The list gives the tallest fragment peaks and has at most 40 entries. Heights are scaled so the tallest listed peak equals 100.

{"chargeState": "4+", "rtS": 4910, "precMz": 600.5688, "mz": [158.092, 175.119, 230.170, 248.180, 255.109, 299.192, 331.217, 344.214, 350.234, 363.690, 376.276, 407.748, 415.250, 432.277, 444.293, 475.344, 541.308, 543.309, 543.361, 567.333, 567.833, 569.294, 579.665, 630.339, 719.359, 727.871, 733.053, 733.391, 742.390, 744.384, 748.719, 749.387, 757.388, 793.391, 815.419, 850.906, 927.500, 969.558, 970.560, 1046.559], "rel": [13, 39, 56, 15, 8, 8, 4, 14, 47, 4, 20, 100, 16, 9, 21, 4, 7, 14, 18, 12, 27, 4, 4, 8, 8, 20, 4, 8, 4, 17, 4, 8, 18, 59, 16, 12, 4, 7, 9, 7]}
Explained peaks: 407.748 (y7 2+), 793.391 (b12 2+), 230.170 (tag ion), 350.234 (y6 2+), 175.119 (y1), 444.293 (y4), 727.871 (y12-NH3 2+), 543.361 (y5), 744.384 (b5), 415.250 (b2), 815.419 (b6), 543.309 (b3), 344.214 (b1), 158.092 (y1-NH3), 850.906 (b13 2+), 630.339 (b4), 742.390 (b18 3+)
Putative IDs:
#1 (+229.16)-NAQSNALQEREDDRVGLVR 99%
Mods: a TMT 6/10/11-plex tag on the N-terminus; Theoretical neutral mass: 2398.2516 Da; Precursor error: -2.3 ppm; Share of listed intensity explained: 70%; Backbone bonds with an ion: 11 of 18; Protein: Cation-independent mannose-6-phosphate receptor (IGF2R, P11717); Protein positions: 2437-2455; Taxon: Homo sapiens; Residues the ladder does not order: L7-D12, G16-V18

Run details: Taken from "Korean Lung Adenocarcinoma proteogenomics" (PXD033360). Biological source: Homo sapiens. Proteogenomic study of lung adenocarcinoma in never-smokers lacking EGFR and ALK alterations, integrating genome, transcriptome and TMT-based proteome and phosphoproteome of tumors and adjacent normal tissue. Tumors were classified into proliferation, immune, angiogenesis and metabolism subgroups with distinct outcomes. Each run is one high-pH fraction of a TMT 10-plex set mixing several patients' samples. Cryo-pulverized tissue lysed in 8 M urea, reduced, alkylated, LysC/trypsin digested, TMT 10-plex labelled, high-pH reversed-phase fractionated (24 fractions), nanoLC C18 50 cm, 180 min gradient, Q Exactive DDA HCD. Experimental condition: material: lung tissue; clinical group: never-smoker lung adenocarcinoma without EGFR or ALK alteration; extract: tryptic peptides, high-pH reversed-phase fraction, global proteome; fraction: 12. The protein sample was treated with trypsin for digestion. Data were collected with HCD fragmentation on Q Exactive.